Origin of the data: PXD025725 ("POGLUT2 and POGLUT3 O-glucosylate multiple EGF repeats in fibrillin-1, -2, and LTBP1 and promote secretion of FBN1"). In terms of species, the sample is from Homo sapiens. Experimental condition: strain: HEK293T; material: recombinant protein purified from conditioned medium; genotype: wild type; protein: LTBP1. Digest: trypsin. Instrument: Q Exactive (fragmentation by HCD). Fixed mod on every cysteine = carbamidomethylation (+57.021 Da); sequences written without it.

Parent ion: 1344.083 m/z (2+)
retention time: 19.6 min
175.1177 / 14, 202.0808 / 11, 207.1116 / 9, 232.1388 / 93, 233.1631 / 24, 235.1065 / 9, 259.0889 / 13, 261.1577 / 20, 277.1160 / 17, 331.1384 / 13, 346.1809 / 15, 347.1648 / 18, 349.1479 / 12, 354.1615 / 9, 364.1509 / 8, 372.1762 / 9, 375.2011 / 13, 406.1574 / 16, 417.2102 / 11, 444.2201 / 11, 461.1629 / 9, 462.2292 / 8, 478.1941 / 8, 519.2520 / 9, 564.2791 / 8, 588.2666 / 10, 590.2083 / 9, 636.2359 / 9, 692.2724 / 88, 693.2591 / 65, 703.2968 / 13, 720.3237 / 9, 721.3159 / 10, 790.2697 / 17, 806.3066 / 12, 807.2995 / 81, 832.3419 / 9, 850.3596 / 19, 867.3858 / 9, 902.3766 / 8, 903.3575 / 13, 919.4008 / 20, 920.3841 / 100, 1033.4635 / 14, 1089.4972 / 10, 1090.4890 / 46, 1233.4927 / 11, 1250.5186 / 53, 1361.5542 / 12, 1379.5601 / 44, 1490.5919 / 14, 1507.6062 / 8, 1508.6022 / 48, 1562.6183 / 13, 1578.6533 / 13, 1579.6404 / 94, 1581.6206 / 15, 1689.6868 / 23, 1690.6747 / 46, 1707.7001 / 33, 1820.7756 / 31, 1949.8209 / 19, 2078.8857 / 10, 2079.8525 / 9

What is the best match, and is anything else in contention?
FLNSFEELQAEECGILNGCEN[Deamidated]GR (almost certain, 98%)

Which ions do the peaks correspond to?
y8 920.3841
y14 1579.6404
y2 232.1388
y7 807.2995
y6 693.2591
y11 1250.5186
y13 1508.6022
y10 1090.4890
y15-NH3 1690.6747
y12 1379.5601
y15 1707.7001
y16 1820.7756
a2 233.1631
y15-H2O 1689.6868
b2 261.1577
b7-NH3 850.3596
y17 1949.8209
y3 347.1648
internal FE 277.1160
y7-NH3 790.2697
internal FEE 406.1574
y1 175.1177
y9 1033.4635
y13-H2O 1490.5919
y8-NH3 903.3575
y14-NH3 1562.6183
internal EE 259.0889
b3 375.2011
internal NSF-H2O 331.1384
y12-H2O 1361.5542
internal NSF 349.1479
b4-H2O 444.2201
internal NS 202.0808
y11-NH3 1233.4927
b6-NH3 721.3159
b6-H2O 720.3237
internal SF-CO 207.1116
internal SF 235.1065
y5 636.2359
internal EEL 372.1762
b7 867.3858
internal EEL-H2O 354.1615
internal SFE 364.1509
internal NSFE 478.1941
y8-H2O 902.3766
b4 462.2292

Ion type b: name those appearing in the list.
b2, b3, b4 and b7.

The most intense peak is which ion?
Peak at m/z 920.3841, assigned y8: the last 8 residues (LNGCENGR), charge 1+.